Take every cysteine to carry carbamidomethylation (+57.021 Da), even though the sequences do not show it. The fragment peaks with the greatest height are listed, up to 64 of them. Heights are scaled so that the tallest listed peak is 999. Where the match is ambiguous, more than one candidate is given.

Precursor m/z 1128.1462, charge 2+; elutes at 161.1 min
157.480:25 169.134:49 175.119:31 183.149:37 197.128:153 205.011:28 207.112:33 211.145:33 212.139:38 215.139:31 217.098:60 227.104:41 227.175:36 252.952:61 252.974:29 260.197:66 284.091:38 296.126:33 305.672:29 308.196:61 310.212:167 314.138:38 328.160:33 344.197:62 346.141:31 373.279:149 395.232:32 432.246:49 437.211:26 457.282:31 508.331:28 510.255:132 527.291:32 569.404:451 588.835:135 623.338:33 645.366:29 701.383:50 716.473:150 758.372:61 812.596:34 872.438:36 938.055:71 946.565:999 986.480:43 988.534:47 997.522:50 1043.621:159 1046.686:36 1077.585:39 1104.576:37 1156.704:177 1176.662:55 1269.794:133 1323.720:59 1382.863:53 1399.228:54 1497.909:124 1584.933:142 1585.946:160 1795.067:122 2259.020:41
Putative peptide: FSEPPLSDLLLNNVFPVLIK
Certainty: 0.90
Mods: none
Chemical formula: C108H171N23O29
Calculated mass: 2254.2613 Da
Explained intensity: 76%
Backbone bonds with an ion: 12 of 19
Source protein: Importin 9 (NEMVEDRAFT_v1g106835, A7S6X2)
Residues: 585-604
Ions assigned:
169.134: int PV-CO
183.149: int PL-CO
197.128: int PV
207.112: a2
211.145: int PL
217.098: b2-H2O
227.104: int EP
227.175: int LL
260.197: y2
308.196: int PPL
310.212: int PVL
328.160: int NNV
344.197: int VFP
346.141: b3-H2O
373.279: y3
457.282: int FPVL
510.255: int PPLSD
569.404: y5
623.338: int PPLSDL
716.473: y6
758.372: b7
938.055: y17-NH3^2+
946.565: y17^2+
986.480: b9
1043.621: y9
1156.704: y10
1269.794: y11
1382.863: y12
1497.909: y13
1584.933: y14
1585.946: y14 13C
1795.067: y16

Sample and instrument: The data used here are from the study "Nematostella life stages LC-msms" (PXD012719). Sample origin: Nematostella vectensis. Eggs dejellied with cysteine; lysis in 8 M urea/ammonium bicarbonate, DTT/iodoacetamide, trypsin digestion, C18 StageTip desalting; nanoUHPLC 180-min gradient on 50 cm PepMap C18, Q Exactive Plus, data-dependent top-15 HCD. Peptides were produced with trypsin as the protease. For these spectra the fragmentation method was HCD.